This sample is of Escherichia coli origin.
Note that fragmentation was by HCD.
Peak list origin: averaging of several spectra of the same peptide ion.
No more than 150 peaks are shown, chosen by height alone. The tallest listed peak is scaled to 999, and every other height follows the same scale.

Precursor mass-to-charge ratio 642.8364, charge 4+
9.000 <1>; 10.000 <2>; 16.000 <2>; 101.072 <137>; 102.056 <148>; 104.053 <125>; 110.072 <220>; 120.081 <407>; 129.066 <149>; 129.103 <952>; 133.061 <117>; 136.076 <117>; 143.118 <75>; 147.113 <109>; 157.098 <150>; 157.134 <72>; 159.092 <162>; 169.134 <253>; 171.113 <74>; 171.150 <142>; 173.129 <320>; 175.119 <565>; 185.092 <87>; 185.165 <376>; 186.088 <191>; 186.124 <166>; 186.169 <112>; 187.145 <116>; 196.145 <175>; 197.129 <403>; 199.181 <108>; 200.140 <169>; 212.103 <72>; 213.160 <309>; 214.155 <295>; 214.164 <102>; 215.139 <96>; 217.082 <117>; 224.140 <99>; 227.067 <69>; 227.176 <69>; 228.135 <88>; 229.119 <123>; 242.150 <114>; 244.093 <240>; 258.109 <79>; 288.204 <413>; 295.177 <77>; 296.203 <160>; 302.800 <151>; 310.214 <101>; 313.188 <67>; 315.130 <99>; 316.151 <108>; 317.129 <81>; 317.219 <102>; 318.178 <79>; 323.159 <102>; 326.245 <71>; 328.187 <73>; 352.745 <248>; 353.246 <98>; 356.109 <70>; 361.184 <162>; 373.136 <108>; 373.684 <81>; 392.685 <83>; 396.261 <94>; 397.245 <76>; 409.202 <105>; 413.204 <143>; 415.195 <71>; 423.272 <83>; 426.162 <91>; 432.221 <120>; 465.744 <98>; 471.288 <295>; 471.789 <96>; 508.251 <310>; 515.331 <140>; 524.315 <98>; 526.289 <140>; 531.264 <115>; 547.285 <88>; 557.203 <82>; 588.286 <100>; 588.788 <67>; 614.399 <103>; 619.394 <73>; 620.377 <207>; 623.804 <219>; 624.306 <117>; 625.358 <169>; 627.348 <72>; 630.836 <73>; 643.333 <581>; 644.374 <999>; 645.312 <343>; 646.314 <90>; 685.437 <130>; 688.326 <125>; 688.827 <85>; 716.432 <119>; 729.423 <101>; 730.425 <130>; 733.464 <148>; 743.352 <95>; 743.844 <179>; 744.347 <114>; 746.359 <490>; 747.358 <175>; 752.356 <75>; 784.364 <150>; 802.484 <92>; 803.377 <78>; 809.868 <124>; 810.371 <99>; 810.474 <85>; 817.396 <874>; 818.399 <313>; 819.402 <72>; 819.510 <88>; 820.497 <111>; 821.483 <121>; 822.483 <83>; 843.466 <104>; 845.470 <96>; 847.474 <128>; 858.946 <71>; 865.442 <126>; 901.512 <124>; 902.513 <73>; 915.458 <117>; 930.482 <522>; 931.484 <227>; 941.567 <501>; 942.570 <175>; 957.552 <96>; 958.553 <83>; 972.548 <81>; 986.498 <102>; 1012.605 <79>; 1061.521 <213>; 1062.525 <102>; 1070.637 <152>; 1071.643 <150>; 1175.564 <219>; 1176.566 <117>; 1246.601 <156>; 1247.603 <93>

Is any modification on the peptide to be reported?
Negative.

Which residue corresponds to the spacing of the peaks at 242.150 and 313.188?
Delta = 71.038; match: alanine (A) (residue mass 71.037).

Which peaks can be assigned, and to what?
817.396	y7
175.119	y1
930.482	y8
746.359	y6
120.081	Imm-F
645.312	y5
818.399	y7 iso1
508.251	y4
214.155	a2
931.484	y8 iso1
110.072	Imm-H
1175.564	y10
623.804	y11²⁺
1061.521	y9
620.377	b6-NH3
743.844	y13-NH3²⁺
747.358	y6 iso1
625.358	PVISLD internal
361.184	y3
1246.601	y11
102.056	Imm-E
733.464	b7-NH3
101.072	a1
688.326	y12²⁺
104.053	Imm-M
809.868	y14²⁺
624.306	y11²⁺ iso1
1176.566	y10 iso1
531.264	y9²⁺
242.150	b2
744.347	y13-NH3²⁺ iso1
820.497	b8-NH3
316.151	SLD internal
373.136	DQE internal
409.202	y7²⁺
323.159	y5²⁺
1062.525	y9 iso1
310.214	PVI internal
588.286	y10²⁺
315.130	EAN internal
810.371	y14²⁺ iso1
224.140	b2-H2O
465.744	y8²⁺
524.315	b10-H2O²⁺
743.352	y13-H2O²⁺
396.261	AKPV internal
1247.603	y11 iso1
646.314	y5 iso1
819.510	b8-H2O
688.827	y12²⁺ iso1
423.272	b4-H2O
317.129	ANM internal
373.684	y6²⁺
295.177	b3-H2O
397.245	PVIS internal
752.356	y13²⁺
619.394	b6-H2O
819.402	y7 iso2
588.788	y10²⁺ iso1
313.188	b3

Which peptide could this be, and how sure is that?
  QIAKPVISLDQEANMLATHFADR [0.99]

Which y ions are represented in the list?
y1, y3, y4, y5, y6, y7, y8, y9, y10, y11, y12, y13 and y14.

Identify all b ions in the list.
b2 and b3.

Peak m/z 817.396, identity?
m/z 817.396: y7, the last 7 residues (ATHFADR), charge 1+.